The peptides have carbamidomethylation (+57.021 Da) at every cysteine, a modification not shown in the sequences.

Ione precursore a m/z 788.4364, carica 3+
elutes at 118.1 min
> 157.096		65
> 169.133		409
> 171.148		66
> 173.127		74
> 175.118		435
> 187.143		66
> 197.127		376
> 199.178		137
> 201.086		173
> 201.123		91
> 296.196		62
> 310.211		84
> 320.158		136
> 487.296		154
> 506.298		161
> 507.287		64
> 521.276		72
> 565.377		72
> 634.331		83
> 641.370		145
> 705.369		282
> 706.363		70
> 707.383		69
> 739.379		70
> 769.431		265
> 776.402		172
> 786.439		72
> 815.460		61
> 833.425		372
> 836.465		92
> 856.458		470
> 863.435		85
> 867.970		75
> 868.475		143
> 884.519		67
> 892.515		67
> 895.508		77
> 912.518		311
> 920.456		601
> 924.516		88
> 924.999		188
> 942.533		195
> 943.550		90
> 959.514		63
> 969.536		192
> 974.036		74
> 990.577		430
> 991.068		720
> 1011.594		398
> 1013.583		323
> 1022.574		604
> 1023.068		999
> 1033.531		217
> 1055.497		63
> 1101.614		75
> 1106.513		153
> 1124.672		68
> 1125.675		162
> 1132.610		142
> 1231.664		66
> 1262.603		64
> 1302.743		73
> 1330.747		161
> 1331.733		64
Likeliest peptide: VGYPVLVRPSYVLSGAAM[Oxidation]NVVR
Confidence in the match: confident, 99%
Not ruled out: -
PTMs: oxidation on M18
Chemical formula: C107H175N29O29S
Theoretical neutral mass: 2362.2831 Da
Explained intensity: 52%
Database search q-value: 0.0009
Measured neutral mass: 2362.287 Da
Residues the ladder does not order: V1-G2, V7-R8, P9-Y11, N19-V21
Matched peaks: {"1023.068": "y19++ isotope", "1022.574": "y19++", "920.456": "y9+", "856.458": "y9-CH4SO+", "175.118": "y1+", "833.425": "y8+", "705.369": "y6+", "769.431": "y8-CH4SO+", "1033.531": "y10+", "969.536": "y10-CH4SO+", "776.402": "y7+", "1330.747": "b12+", "487.296": "y4+", "641.370": "y6-CH4SO+", "868.475": "y16++ isotope", "1132.610": "y11+", "320.158": "b3+", "924.516": "y17++", "310.211": "PVL internal", "634.331": "y5+", "867.970": "y16++", "974.036": "y18++", "1302.743": "a12+", "565.377": "PVLVR internal", "884.519": "b8+", "1231.664": "b11+", "157.096": "b2+"}

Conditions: Proteolytic enzyme: trypsin. Spectra from Q Exactive.